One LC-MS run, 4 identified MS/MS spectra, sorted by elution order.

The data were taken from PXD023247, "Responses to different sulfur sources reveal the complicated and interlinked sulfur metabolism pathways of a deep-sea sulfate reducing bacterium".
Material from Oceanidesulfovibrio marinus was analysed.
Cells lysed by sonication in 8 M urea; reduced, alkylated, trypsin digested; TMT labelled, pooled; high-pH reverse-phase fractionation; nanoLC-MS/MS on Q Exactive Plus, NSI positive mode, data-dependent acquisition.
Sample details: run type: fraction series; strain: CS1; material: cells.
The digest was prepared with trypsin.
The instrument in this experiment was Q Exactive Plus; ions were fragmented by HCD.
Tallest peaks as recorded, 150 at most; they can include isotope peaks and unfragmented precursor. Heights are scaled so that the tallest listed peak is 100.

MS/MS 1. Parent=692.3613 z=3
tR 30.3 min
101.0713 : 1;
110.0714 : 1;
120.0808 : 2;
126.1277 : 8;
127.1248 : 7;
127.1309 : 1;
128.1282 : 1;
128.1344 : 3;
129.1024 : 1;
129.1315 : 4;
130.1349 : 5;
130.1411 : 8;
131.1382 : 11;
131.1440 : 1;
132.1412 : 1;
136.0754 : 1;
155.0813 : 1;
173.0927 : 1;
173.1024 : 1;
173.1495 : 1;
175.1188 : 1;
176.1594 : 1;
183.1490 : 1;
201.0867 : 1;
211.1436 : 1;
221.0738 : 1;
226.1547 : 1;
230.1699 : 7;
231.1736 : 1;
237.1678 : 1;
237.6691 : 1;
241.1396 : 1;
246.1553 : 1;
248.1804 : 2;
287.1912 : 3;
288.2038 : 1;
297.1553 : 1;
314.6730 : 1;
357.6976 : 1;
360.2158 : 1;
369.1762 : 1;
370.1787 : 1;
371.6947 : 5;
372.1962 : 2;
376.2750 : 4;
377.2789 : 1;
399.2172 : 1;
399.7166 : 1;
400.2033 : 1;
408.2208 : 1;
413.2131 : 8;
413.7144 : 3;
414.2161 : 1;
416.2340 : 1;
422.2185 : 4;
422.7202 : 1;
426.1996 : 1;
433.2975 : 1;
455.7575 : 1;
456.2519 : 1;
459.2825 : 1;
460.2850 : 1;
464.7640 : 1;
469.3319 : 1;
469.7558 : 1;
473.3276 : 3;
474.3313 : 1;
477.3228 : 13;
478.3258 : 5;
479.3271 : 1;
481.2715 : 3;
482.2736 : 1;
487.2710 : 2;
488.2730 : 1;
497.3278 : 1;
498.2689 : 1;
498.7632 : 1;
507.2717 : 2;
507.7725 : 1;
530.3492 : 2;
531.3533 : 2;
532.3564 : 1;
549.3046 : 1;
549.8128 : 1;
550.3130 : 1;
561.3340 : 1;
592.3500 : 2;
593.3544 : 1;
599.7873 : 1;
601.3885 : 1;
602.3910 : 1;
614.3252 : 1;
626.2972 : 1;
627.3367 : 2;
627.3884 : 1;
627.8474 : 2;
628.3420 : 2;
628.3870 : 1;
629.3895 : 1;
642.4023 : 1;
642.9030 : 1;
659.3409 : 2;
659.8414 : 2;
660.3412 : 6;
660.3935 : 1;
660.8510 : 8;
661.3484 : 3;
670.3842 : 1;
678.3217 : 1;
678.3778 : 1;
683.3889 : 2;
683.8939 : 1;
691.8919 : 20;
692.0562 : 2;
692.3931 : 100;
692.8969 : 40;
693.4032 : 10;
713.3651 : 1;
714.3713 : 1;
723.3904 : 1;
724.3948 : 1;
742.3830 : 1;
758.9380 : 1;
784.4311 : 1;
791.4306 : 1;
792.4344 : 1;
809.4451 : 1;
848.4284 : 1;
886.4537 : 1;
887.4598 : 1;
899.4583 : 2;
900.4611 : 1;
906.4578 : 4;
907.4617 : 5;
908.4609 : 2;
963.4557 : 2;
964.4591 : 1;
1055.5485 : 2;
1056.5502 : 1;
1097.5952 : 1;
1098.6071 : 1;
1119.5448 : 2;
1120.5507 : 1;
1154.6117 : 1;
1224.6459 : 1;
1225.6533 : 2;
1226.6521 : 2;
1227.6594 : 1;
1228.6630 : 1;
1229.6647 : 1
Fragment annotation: imm. H at 110.0714 | imm. F at 120.0808 | tag reporter at 126.1277 | tag reporter at 127.1248 | tag reporter at 127.1309 | tag reporter at 128.1282 | tag reporter at 128.1344 | tag reporter at 129.1315 | tag reporter at 130.1349 | tag reporter at 130.1411 | tag reporter at 131.1382 | tag reporter at 131.1440 | tag reporter iso1 at 132.1412 | y1 at 175.1188 | cleaved tag at 230.1699 | cleaved tag iso1 at 231.1736 | b2 2+ at 241.1396 | y2 at 288.2038 | b3 2+ at 314.6730 | b4 2+ at 371.6947 | b4 2+ iso1 at 372.1962 | b5-H2O 2+ at 413.2131 | b5-H2O 2+ iso1 at 413.7144 | b5-H2O 2+ iso2 at 414.2161 | b5 2+ at 422.2185 | b5 2+ iso1 at 422.7202 | b6-H2O 2+ at 469.7558 | b2 at 481.2715 | b2 iso1 at 482.2736 | b7-H2O 2+ at 498.2689 | b7-NH3 2+ at 498.7632 | b7 2+ at 507.2717 | b7 2+ iso1 at 507.7725 | b9 2+ at 614.3252 | b3 at 628.3420 | y5 at 678.3217 | b4 at 742.3830 | y7-CH4SO at 784.4311 | y7 at 848.4284 | y8-CH4SO at 899.4583 | y8-CH4SO iso1 at 900.4611 | y8 at 963.4557 | y8 iso1 at 964.4591 | y10-CH4SO at 1055.5485 | y10-CH4SO iso1 at 1056.5502 | y10 at 1119.5448 | y10 iso1 at 1120.5507
Call: [TMT6plex]-NHFNTIGVN[Deamidated]GINEM[Oxidation]IR (0.90)
Backbone bonds with an ion: 11 of 15 | Observed mass: 2074.062 Da

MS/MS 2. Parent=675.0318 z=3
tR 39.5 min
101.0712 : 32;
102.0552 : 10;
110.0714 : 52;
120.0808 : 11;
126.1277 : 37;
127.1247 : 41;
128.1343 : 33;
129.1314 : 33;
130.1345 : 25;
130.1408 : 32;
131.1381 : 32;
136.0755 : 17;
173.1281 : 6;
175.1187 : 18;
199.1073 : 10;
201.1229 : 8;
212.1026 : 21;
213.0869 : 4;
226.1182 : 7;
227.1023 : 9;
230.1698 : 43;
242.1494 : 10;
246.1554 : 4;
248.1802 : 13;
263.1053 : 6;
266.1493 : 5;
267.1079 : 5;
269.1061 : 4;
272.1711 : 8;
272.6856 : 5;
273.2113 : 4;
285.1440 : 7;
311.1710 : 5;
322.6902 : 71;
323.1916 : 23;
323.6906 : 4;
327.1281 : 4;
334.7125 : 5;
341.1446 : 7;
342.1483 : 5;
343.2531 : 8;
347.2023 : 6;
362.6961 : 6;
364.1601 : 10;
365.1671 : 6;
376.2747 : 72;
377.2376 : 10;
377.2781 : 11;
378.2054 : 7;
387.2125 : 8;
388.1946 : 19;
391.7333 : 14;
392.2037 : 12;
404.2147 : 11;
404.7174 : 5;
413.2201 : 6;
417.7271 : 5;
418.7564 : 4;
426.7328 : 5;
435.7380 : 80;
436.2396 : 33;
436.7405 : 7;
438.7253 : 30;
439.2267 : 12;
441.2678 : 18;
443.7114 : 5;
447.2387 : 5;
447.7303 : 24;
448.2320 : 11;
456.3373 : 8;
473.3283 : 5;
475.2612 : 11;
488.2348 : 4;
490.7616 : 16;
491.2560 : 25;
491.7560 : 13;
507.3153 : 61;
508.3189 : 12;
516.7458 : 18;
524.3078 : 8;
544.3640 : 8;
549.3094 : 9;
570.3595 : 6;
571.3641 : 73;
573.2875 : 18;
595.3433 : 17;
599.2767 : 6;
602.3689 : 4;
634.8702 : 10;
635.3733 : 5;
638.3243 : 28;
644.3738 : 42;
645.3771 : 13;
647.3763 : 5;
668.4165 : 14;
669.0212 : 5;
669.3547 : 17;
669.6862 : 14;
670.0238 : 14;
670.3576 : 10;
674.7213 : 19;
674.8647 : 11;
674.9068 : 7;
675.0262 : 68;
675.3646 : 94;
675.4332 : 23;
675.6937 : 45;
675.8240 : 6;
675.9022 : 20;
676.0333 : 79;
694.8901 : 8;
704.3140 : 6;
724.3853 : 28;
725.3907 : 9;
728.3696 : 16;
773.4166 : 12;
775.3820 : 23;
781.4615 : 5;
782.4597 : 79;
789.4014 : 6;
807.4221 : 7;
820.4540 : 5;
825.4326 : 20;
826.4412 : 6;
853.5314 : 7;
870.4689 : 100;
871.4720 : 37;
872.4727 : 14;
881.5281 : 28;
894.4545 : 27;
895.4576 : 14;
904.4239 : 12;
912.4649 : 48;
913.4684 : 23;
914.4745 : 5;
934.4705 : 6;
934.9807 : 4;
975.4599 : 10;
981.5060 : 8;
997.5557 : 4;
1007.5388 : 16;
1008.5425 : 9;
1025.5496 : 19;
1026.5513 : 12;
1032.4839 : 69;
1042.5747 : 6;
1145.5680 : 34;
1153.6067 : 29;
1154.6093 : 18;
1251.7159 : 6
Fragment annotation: imm. Q at 101.0712 | imm. E at 102.0552 | imm. H at 110.0714 | imm. F at 120.0808 | tag reporter at 126.1277 | tag reporter at 127.1247 | tag reporter at 128.1343 | tag reporter at 129.1314 | tag reporter at 130.1345 | tag reporter at 130.1408 | tag reporter at 131.1381 | internal SL-CO at 173.1281 | internal PE-CO at 199.1073 | internal SL at 201.1229 | internal QP at 226.1182 | internal PE at 227.1023 | cleaved tag at 230.1698 | internal LQ at 242.1494 | internal EH at 267.1079 | internal HM at 269.1061 | y3 2+ at 322.6902 | y3 2+ iso1 at 323.1916 | y3 2+ iso2 at 323.6906 | internal PEH at 364.1601 | y1 at 376.2747 | b1 at 377.2376 | y1 iso1 at 377.2781 | y4-H2O 2+ at 378.2054 | y4 2+ at 387.2125 | y5-H2O 2+ at 426.7328 | y5 2+ at 435.7380 | y5 2+ iso1 at 436.2396 | y5 2+ iso2 at 436.7405 | y6-H2O 2+ at 490.7616 | y6-NH3 2+ at 491.2560 | y6-NH3 2+ iso1 at 491.7560 | y2 at 507.3153 | y2 iso1 at 508.3189 | b2 at 524.3078 | b3 at 595.3433 | y3 at 644.3738 | y3 iso1 at 645.3771 | p-H2O 3+ at 669.0212 | p-NH3 3+ at 669.3547 | p-NH3 3+ iso1 at 669.6862 | p-NH3 3+ iso2 at 670.0238 | p-NH3 3+ iso3 at 670.3576 | p 3+ at 675.0262 | p 3+ iso1 at 675.3646 | p 3+ iso2 at 675.6937 | p 3+ iso3 at 676.0333 | b4 at 724.3853 | b4 iso1 at 725.3907 | y4 at 773.4166 | b5-H2O at 807.4221 | b5 at 825.4326 | b5 iso1 at 826.4412 | y5 at 870.4689 | y5 iso1 at 871.4720 | y5 iso2 at 872.4727 | b6-H2O at 894.4545 | b6-H2O iso1 at 895.4576 | b6 at 912.4649 | b6 iso1 at 913.4684 | b6 iso2 at 914.4745 | y6-NH3 at 981.5060 | a7 at 997.5557 | b7-H2O at 1007.5388 | b7-H2O iso1 at 1008.5425 | b7 at 1025.5496 | b7 iso1 at 1026.5513 | b8 at 1153.6067 | b8 iso1 at 1154.6093
Call: [TMT6plex]-FFAETSLQPEHMK[TMT6plex] (0.99)
Backbone bonds with an ion: 12 of 12 | Observed mass: 2022.074 Da

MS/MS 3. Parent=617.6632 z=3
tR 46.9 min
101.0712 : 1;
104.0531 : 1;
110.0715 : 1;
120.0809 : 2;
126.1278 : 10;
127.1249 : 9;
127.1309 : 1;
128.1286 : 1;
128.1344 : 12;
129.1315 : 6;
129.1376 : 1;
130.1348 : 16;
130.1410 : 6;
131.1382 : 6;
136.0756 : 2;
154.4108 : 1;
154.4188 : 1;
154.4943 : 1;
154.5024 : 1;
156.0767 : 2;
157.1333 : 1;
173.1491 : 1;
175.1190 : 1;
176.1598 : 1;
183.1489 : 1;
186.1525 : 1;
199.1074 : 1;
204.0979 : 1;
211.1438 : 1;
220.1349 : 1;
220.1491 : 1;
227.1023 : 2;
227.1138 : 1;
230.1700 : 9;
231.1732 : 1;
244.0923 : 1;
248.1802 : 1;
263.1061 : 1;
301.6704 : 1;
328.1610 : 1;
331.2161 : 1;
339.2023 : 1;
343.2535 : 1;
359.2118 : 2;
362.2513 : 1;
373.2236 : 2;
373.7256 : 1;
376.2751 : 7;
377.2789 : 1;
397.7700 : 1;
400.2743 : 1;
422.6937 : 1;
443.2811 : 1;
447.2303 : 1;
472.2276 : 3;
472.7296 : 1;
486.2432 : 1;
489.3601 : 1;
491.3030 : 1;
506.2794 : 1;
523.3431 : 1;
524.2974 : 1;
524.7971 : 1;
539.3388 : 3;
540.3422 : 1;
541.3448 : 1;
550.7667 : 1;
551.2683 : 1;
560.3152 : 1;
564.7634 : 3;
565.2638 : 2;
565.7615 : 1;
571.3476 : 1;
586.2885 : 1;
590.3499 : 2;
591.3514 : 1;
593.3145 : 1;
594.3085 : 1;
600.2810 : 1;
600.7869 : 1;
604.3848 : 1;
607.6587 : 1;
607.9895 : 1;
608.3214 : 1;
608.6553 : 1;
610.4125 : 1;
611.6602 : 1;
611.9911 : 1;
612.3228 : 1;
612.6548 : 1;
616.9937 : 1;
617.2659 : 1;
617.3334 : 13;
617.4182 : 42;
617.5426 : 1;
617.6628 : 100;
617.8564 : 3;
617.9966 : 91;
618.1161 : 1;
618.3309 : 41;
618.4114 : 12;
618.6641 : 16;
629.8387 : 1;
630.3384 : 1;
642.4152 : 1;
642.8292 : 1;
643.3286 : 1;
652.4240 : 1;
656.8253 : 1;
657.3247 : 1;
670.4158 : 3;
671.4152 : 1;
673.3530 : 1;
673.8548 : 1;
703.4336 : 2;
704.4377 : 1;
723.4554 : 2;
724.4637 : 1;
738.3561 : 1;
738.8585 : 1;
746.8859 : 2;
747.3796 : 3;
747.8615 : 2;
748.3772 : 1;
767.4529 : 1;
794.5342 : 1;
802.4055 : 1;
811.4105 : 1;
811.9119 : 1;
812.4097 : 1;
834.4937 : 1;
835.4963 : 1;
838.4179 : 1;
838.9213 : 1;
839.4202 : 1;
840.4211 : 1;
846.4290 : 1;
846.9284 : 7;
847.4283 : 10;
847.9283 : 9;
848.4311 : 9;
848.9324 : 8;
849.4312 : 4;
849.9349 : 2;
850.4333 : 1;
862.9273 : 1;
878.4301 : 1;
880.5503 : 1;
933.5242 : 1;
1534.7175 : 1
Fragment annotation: imm. M at 104.0531 | imm. F at 120.0809 | tag reporter at 126.1278 | tag reporter at 127.1249 | tag reporter at 127.1309 | tag reporter at 128.1286 | tag reporter at 128.1344 | tag reporter at 129.1315 | tag reporter at 129.1376 | tag reporter at 130.1348 | tag reporter at 130.1410 | tag reporter at 131.1382 | imm. Y at 136.0756 | cleaved tag at 230.1700 | cleaved tag iso1 at 231.1732 | a1 at 331.2161 | b1 at 359.2118 | y1 at 376.2751 | y1 iso1 at 377.2789 | b2 at 506.2794 | y2 at 539.3388 | y2 iso1 at 540.3422 | y2 iso2 at 541.3448 | b3 at 593.3145 | p-H2O 3+ at 611.6602 | p-NH3 3+ at 611.9911 | p-NH3 3+ iso1 at 612.3228 | p-NH3 3+ iso2 at 612.6548 | p 3+ at 617.6628 | p 3+ iso1 at 617.9966 | p 3+ iso2 at 618.3309 | p 3+ iso3 at 618.6641 | y9 2+ at 629.8387 | y9 2+ iso1 at 630.3384 | y3 at 652.4240 | y10 2+ at 673.3530 | y10 2+ iso1 at 673.8548 | y4 at 723.4554 | y4 iso1 at 724.4637 | y11 2+ at 746.8859 | b5 at 747.3796 | b5 iso1 at 748.3772 | a6 at 850.4333 | b6 at 878.4301
Call: [TMT6plex]-EFSPGMVEAIYK[TMT6plex] with a sodium ion in place of a proton (+21.982 Da) (unlocalised) (0.90)
Observed mass: 1849.968 Da

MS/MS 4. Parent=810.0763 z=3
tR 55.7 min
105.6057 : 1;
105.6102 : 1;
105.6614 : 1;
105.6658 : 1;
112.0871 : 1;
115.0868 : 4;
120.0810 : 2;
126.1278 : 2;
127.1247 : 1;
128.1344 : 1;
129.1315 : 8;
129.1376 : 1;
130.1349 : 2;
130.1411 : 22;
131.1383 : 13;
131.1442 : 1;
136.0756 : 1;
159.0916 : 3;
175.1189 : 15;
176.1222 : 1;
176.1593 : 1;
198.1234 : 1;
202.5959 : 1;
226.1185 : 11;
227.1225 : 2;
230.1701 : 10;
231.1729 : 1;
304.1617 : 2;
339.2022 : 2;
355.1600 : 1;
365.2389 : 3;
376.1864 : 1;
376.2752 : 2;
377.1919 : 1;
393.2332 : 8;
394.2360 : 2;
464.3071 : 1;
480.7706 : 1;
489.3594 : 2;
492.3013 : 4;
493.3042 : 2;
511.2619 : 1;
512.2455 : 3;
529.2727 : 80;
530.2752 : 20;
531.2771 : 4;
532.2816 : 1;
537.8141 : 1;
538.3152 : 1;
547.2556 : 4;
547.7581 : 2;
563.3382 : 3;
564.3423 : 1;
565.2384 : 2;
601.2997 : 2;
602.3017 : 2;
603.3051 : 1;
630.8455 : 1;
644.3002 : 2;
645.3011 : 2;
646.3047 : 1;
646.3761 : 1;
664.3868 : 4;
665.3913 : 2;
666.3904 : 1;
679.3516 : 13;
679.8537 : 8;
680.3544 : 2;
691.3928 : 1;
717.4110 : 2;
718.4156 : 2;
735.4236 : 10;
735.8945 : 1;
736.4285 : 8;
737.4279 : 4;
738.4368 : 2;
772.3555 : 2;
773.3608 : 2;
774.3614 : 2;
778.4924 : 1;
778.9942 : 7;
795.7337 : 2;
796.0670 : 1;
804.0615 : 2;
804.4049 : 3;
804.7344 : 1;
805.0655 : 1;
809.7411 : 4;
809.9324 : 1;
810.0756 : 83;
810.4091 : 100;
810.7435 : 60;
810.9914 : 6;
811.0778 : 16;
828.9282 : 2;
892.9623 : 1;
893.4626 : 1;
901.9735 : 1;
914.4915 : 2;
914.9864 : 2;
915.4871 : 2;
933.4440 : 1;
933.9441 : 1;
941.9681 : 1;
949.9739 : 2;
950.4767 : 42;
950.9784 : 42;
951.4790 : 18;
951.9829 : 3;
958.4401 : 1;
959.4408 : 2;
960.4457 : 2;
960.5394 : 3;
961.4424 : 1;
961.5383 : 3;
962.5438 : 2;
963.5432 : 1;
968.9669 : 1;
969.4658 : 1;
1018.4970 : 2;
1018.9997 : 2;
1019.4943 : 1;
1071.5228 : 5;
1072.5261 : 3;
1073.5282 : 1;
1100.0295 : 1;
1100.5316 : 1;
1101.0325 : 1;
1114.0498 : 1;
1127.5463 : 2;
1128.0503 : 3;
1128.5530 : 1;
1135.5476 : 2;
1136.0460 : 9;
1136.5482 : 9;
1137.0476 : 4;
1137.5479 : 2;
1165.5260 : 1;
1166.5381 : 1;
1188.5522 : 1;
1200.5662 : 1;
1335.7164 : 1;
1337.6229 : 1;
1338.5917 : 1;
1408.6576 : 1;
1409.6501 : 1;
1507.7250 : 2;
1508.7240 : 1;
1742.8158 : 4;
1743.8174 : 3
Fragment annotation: imm. R-NH3 at 112.0871 | imm. F at 120.0810 | tag reporter at 126.1278 | tag reporter at 127.1247 | tag reporter at 128.1344 | tag reporter at 129.1315 | tag reporter at 129.1376 | tag reporter at 130.1349 | tag reporter at 130.1411 | tag reporter at 131.1383 | tag reporter at 131.1442 | imm. Y at 136.0756 | imm. W at 159.0916 | y1 at 175.1189 | y1 iso1 at 176.1222 | internal PQ-CO at 198.1234 | internal PQ at 226.1185 | internal PQ iso1 at 227.1225 | cleaved tag at 230.1701 | cleaved tag iso1 at 231.1729 | y2 at 304.1617 | internal PQI at 339.2022 | internal PQE at 355.1600 | a1 at 365.2389 | b1 at 393.2332 | b1 iso1 at 394.2360 | a2 at 464.3071 | b2 at 492.3013 | b2 iso1 at 493.3042 | y4-H2O at 511.2619 | y4-NH3 at 512.2455 | y4 at 529.2727 | y4 iso1 at 530.2752 | y4 iso2 at 531.2771 | y4 iso3 at 532.2816 | b3 at 563.3382 | b3 iso1 at 564.3423 | internal D[Cation:Na]LWQ at 565.2384 | y5 at 644.3002 | y5 iso1 at 645.3011 | y5 iso2 at 646.3047 | b4-H2O at 646.3761 | b4 at 664.3868 | b4 iso1 at 665.3913 | b4 iso2 at 666.3904 | b5-H2O at 717.4110 | b5-H2O iso1 at 718.4156 | b5 at 735.4236 | b5 iso1 at 736.4285 | b5 iso2 at 737.4279 | b5 iso3 at 738.4368 | y6 at 772.3555 | p-NH3 3+ at 804.4049 | p-NH3 3+ iso1 at 804.7344 | p-NH3 3+ iso2 at 805.0655 | p 3+ at 810.0756 | p 3+ iso1 at 810.4091 | p 3+ iso2 at 810.7435 | p 3+ iso3 at 811.0778 | y15 2+ at 933.4440 | y15 2+ iso1 at 933.9441 | y7 at 958.4401 | b7 at 960.5394 | b7 iso1 at 961.5383 | b7 iso2 at 962.5438 | b7 iso3 at 963.5432 | y16 2+ at 968.9669 | y16 2+ iso1 at 969.4658 | y17 2+ at 1018.4970 | y17 2+ iso1 at 1018.9997 | y17 2+ iso2 at 1019.4943 | y8 at 1071.5228 | y8 iso1 at 1072.5261 | y8 iso2 at 1073.5282
Call: [TMT6plex]-YVATAPQIFDLWQDPQER with a sodium ion in place of a proton (+21.982 Da); the site is not settled (0.90)
Observed mass: 2427.207 Da